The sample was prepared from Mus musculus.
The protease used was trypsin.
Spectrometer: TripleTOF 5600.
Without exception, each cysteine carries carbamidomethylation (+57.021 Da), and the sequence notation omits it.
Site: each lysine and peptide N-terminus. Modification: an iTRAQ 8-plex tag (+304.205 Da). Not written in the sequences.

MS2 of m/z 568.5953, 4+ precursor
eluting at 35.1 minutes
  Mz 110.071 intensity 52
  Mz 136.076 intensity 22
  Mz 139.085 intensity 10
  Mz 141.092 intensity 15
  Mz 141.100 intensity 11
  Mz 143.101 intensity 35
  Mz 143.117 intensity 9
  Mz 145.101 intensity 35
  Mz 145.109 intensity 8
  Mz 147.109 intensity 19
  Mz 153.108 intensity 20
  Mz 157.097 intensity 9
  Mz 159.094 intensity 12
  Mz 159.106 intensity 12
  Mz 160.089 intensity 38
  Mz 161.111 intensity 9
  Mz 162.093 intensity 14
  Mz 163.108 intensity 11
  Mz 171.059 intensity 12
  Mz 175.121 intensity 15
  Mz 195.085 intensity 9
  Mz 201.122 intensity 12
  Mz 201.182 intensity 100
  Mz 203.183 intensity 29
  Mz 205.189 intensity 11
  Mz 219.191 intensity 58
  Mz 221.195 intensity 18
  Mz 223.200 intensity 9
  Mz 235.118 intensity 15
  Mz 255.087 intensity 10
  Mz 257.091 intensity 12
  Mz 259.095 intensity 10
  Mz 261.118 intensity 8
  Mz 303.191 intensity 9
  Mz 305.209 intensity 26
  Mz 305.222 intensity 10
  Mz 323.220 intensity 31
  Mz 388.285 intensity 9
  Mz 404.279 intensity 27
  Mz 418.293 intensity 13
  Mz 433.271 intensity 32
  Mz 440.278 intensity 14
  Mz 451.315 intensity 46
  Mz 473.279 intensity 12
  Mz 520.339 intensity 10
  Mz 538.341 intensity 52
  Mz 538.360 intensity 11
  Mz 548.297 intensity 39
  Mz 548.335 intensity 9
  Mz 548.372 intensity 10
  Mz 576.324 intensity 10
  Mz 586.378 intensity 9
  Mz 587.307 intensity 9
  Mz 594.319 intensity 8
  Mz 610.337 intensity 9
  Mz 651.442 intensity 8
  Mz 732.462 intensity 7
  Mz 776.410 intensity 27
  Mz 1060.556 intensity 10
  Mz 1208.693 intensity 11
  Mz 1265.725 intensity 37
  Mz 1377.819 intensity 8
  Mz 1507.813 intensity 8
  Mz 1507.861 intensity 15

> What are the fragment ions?
y1+ +K: 451.315
y2+ +S: 538.341
y3+ +I: 651.442
b1+ +Q: 433.271
b2+ +D: 548.297
b4+ +LD: 776.410
b5+ +K: 1208.693
b6+ +G: 1265.725
b8+ +LE: 1507.861
y2-H2O+: 520.339

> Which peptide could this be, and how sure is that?
#1 QDLDKGLELISK [99%]

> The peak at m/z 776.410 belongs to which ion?
m/z 776.410 corresponds to b4+, i.e. the first 4 residues (QDLD), charge 1+.

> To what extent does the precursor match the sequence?
The calculated m/z comes out at 568.5976, for an error of -4.1 ppm.